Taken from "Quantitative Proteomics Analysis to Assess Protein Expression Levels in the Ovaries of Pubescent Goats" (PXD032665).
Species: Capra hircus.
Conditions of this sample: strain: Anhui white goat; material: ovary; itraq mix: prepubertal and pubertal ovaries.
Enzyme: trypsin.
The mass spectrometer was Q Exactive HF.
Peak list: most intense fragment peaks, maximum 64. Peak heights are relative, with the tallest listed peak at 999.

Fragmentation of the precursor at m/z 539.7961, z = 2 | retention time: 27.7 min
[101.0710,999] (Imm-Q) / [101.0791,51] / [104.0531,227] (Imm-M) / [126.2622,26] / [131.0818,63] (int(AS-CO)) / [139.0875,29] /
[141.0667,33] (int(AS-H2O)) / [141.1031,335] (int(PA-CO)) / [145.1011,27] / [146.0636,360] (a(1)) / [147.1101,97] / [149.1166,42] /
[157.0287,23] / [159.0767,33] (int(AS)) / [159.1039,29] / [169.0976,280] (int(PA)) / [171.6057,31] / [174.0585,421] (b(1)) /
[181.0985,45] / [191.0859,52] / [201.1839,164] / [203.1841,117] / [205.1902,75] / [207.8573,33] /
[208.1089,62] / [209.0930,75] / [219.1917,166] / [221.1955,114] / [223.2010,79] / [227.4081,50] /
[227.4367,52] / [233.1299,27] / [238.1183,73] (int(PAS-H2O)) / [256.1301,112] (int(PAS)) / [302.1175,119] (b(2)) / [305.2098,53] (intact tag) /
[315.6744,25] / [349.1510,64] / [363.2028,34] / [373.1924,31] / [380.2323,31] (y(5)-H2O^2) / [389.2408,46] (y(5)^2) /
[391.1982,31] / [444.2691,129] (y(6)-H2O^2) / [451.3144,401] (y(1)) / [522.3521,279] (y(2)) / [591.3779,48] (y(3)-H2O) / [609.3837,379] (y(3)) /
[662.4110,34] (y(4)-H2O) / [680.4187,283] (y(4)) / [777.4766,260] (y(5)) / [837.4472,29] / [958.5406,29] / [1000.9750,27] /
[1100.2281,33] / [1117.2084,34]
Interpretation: (+42.01)-MQPASAK(+304.21)
Conf.: high
Modifications: acetylation on the N-terminus and an iTRAQ 8-plex tag on K7; Calculated monoisotopic mass: 1077.5795 Da; Mass error: -1.7 ppm; Matched intensity: 73%; Bond coverage: 6 of 6; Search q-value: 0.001; Neutral mass: 1077.578 Da